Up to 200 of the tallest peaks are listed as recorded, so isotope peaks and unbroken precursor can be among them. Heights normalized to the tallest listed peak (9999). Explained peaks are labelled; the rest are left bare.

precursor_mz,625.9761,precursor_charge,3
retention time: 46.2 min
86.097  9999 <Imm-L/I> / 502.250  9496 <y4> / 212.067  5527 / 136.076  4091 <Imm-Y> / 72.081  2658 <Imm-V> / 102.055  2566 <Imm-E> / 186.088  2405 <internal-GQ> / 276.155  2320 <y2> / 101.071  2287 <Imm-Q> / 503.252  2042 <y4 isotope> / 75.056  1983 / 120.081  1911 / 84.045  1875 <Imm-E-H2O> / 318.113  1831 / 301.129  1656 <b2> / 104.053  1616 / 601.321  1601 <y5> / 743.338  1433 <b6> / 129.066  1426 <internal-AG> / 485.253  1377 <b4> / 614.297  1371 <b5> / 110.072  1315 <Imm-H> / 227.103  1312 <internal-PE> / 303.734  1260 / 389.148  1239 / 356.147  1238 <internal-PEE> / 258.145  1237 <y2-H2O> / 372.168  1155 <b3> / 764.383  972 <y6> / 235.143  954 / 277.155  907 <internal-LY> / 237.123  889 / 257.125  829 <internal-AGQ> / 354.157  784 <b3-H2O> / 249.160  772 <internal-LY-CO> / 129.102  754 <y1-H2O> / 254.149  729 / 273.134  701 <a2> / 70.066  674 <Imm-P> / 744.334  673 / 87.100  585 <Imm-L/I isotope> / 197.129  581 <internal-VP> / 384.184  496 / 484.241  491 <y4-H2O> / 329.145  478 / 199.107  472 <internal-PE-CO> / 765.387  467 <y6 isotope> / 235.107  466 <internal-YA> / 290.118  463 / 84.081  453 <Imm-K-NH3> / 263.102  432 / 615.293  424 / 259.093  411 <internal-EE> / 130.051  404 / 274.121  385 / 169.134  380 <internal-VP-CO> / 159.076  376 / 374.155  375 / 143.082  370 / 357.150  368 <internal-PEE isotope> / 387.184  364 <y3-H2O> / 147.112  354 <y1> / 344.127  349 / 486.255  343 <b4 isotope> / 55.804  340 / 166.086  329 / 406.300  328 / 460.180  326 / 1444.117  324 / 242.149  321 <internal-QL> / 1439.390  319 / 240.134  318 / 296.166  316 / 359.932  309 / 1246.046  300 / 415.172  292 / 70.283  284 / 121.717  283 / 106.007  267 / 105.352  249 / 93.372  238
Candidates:
1. HYALEEAGQLYVPEEK, high
Precursor error: +0.8 ppm | Cleavages seen: 10 of 15 | Protein match: 2,3-bisphosphoglycerate-dependent phosphoglycerate mutase (gpmA, A0A3F3HHC1) | Organism: Fructobacillus tropaeoli | Termini: one end was not made by the enzyme

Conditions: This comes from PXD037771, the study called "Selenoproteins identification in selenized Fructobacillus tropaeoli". The biological material was derived from Fructobacillus tropaeoli. Experimental condition: strain: CRL 2034; material: cell-free extract; medium: MRSf; time: 24 h growth; extract: size-exclusion chromatography selenium peak fraction, trypsin digest. For digestion, trypsin was used. Instrument and fragmentation method: Q Exactive HF, HCD.